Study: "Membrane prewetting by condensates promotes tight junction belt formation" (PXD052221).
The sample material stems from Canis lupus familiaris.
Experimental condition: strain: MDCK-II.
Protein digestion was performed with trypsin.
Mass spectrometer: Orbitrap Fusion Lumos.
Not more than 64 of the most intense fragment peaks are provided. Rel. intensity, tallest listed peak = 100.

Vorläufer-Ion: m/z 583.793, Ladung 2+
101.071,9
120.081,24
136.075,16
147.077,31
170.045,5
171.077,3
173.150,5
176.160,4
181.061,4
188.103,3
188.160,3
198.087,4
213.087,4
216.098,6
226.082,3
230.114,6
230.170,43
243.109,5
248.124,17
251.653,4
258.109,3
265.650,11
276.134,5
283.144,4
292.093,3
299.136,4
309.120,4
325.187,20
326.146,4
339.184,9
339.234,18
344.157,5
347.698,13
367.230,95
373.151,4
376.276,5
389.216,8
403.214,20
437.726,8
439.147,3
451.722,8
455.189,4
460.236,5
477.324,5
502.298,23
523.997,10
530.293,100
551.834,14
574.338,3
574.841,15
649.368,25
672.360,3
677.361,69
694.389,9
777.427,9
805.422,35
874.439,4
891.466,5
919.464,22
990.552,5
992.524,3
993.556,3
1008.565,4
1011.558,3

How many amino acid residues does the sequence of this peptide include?
Residue count: 7.

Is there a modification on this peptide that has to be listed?
Yes, this peptide carries a TMT 6/10/11-plex tag on the N-terminus.

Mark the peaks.
147.077 → y1 +Q
248.124 → y2 +T
367.230 → b1 +(tmt)-H
530.293 → b2 +Y
677.361 → b3 +F
805.422 → b4 +Q
403.214 → b4(2+)
919.464 → b5 +N
460.236 → b5(2+)
230.114 → y2-H2O
344.157 → y3-H2O
451.722 → b5-NH3(2+)
339.234 → a1
502.298 → a2
649.368 → a3
777.427 → a4
891.466 → a5
188.103 → internal NT-CO
198.087 → internal NT-H2O
216.098 → internal NT
243.109 → internal QN
276.134 → internal FQ
101.071 → immonium Q
120.081 → immonium F
136.075 → immonium Y
230.170 → cleaved tag

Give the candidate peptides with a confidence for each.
{"(tmt)-HYFQNTQ": "firm"}

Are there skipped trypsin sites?
Missed sites: 0.

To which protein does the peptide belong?
ARF GTPase 3 (ARF3, A0A8C0TTX2), residues 331 to 337; number of other genes with the same peptide: 12.